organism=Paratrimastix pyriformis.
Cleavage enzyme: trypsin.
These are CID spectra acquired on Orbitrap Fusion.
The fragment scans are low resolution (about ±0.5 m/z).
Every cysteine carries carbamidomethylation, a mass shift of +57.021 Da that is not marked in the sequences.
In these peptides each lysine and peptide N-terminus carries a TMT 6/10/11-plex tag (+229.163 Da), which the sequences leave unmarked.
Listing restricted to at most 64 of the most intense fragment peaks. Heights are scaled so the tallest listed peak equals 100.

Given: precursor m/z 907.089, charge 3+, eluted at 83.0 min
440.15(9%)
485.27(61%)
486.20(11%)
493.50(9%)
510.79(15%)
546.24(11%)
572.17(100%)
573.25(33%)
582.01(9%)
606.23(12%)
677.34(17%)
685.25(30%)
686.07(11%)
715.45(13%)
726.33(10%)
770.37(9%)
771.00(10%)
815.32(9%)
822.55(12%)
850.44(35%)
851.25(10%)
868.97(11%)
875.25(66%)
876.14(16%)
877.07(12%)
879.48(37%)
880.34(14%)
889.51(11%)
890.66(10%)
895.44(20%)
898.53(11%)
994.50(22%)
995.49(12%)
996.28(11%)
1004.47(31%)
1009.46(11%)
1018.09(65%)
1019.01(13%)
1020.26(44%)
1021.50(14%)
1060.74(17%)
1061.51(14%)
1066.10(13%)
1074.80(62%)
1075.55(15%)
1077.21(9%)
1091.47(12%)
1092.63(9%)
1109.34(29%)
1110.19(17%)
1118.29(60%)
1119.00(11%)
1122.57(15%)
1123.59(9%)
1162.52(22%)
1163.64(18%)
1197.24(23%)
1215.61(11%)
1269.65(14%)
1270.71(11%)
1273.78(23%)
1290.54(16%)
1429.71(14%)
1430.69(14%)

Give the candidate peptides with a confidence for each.
DFNANNDAAQCFQDGHISPNVR [99%]

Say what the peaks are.
485.27 → y4
486.20 → y4 M+1
572.17 → y5
573.25 → y5 M+1
606.23 → b3
677.34 → b4
685.25 → y6
686.07 → y6 M+1
715.45 → y12²⁺
815.32 → y14²⁺
822.55 → y7
850.44 → y15²⁺
879.48 → y8
880.34 → y8 M+1
994.50 → y9
995.49 → y9 M+1
1018.09 → b16²⁺
1074.80 → b17²⁺
1091.47 → b8
1092.63 → b8 M+1
1118.29 → b18²⁺
1122.57 → y10
1123.59 → y10 M+1
1162.52 → b9
1163.64 → b9 M+1
1269.65 → y11
1270.71 → y11 M+1
1290.54 → b10
1429.71 → y12
1430.69 → y12 M+1

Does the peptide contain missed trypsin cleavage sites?
Count: 0.

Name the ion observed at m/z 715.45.
The m/z 715.45 peak is y12²⁺, meaning the last 12 residues (CFQDGHISPNVR), charge 2+.

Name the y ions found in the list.
y4, y5, y6, y7, y8, y9, y10, y11, y12, y14 and y15.